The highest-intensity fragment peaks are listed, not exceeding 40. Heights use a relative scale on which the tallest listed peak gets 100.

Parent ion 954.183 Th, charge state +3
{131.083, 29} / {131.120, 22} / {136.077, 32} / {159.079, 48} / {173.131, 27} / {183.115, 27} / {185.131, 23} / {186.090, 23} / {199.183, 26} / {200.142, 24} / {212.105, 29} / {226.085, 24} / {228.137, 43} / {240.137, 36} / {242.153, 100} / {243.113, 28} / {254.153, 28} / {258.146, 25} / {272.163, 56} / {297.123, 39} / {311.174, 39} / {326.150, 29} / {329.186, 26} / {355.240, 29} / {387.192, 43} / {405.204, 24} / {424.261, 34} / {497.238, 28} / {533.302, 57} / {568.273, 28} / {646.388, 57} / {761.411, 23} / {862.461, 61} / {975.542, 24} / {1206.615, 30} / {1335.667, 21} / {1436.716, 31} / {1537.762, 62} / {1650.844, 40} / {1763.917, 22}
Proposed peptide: SALQNAASIAGLLLTTEC[+57.0215]AITDIKEEK - 0.99
Modified residues: carbamidomethylation on C18 | Formula: C122H210N32O44S | Calculated monoisotopic mass: 2859.4899 Da | Share of listed intensity explained: 69% | Backbone bonds with an ion: 14 of 26 | Observed mass: 2859.527 Da
Matched peaks:
{131.083, 29} [a2] / {131.120, 22} [?] / {136.077, 32} [?] / {159.079, 48} [b2] / {173.131, 27} [?] / {183.115, 27} [?] / {185.131, 23} [internal AL] / {186.090, 23} [internal NA] / {199.183, 26} [?] / {200.142, 24} [?] / {212.105, 29} [?] / {226.085, 24} [?] / {228.137, 43} [?] / {240.137, 36} [?] / {242.153, 100} [internal LQ] / {243.113, 28} [internal QN] / {254.153, 28} [b3-H2O] / {258.146, 25} [y2-H2O] / {272.163, 56} [b3] / {297.123, 39} [?] / {311.174, 39} [?] / {326.150, 29} [?] / {329.186, 26} [internal SIAG] / {355.240, 29} [internal IAGL] / {387.192, 43} [y3-H2O] / {405.204, 24} [y3] / {424.261, 34} [?] / {497.238, 28} [b5-NH3] / {533.302, 57} [y4] / {568.273, 28} [b6-NH3] / {646.388, 57} [y5] / {761.411, 23} [y6] / {862.461, 61} [y7] / {975.542, 24} [y8] / {1206.615, 30} [y10] / {1335.667, 21} [y11] / {1436.716, 31} [y12] / {1537.762, 62} [y13] / {1650.844, 40} [y14] / {1763.917, 22} [y15]

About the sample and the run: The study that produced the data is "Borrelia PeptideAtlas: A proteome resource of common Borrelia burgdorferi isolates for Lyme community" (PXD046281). The sample originates from Borreliella burgdorferi. Sample conditions: strain: B31; time: stationary phase; method: Q Exactive.